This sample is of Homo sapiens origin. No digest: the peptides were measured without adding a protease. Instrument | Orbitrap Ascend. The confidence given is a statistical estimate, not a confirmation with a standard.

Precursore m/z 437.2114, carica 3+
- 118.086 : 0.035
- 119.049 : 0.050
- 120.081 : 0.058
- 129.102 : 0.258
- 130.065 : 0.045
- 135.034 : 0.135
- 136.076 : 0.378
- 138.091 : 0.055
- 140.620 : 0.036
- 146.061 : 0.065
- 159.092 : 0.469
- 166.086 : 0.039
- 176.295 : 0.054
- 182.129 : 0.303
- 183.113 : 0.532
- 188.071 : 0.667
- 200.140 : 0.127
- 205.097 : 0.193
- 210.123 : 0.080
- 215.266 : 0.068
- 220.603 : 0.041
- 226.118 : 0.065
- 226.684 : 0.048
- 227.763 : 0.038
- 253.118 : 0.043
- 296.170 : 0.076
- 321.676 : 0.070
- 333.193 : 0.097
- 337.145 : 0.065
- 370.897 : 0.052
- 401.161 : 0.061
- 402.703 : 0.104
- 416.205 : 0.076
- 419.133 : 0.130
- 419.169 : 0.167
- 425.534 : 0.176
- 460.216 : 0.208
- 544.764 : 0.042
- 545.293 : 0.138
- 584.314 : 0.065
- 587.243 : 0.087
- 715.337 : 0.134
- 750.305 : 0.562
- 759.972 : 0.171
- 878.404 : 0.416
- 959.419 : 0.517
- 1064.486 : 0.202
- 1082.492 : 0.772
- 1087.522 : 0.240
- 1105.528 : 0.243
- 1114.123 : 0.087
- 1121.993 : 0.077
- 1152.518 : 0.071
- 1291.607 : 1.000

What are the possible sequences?
1. QVYDREADKW - almost certain, 99%

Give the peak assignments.
205.097 -> y1 +W; 333.193 -> y2 +K; 402.703 -> y6 2+; 460.216 -> y7 2+ +D; 1082.492 -> y8 +Y; 1105.528 -> b9; 1064.486 -> y8-H2O; 210.123 -> b2-H2O; 959.419 -> b8-H2O; 1087.522 -> b9-H2O; 200.140 -> a2; 136.076 -> Y immonium; 159.092 -> W immonium

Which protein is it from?
Kelch-like protein 36 (KLHL36, Q8N4N3), residues 566 to 575.